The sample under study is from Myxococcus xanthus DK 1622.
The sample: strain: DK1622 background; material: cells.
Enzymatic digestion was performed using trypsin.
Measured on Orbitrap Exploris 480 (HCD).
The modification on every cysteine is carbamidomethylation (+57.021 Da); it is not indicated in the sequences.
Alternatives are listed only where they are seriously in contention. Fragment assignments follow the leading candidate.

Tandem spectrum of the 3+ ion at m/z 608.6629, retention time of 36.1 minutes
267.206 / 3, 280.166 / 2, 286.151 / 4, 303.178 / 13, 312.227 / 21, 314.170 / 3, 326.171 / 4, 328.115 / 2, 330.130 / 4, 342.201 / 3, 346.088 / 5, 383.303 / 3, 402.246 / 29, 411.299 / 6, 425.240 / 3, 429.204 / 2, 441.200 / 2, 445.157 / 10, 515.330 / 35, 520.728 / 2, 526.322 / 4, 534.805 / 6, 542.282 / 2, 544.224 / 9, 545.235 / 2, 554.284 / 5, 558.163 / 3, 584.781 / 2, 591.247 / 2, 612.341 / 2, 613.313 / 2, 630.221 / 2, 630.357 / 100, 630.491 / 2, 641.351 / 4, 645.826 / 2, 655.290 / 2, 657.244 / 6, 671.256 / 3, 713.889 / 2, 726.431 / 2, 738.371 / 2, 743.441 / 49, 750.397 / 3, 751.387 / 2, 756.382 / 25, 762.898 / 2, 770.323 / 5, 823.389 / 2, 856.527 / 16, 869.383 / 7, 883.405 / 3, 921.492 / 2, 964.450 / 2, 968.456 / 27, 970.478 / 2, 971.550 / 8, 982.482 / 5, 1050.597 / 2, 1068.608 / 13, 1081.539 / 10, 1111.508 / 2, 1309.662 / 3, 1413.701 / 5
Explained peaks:
630.357: y5
743.441: y6
515.330: y4
402.246: y3
968.456: b9
756.382: b7
312.227: b3
856.527: y7
303.178: y2
1068.608: y9
445.157: internal VDDD
1081.539: b10
971.550: y8
534.805: y9^2
411.299: b4
346.088: internal DDD
1413.701: y12
554.284: internal PDLLD
641.351: b6
526.322: b5
286.151: y2-NH3
326.171: internal PDL
330.130: internal VDD
314.170: internal VVD
342.201: internal DLL
1309.662: b12
383.303: a4
738.371: b7-H2O
328.115: internal DDP
441.200: internal DPDL
1050.597: y9-H2O
612.341: y5-H2O
Match: VLVVDDDPDLLDLVQR (0.99)
Mods: none
Monoisotopic mass: 1822.9676 Da
Precursor mass error: -0.4 ppm
Explained intensity: 83%
Backbone bonds with an ion: 12 of 15
Protein match: Response regulator (MXAN_0732, Q1DEC5)
Taxon: Myxococcus xanthus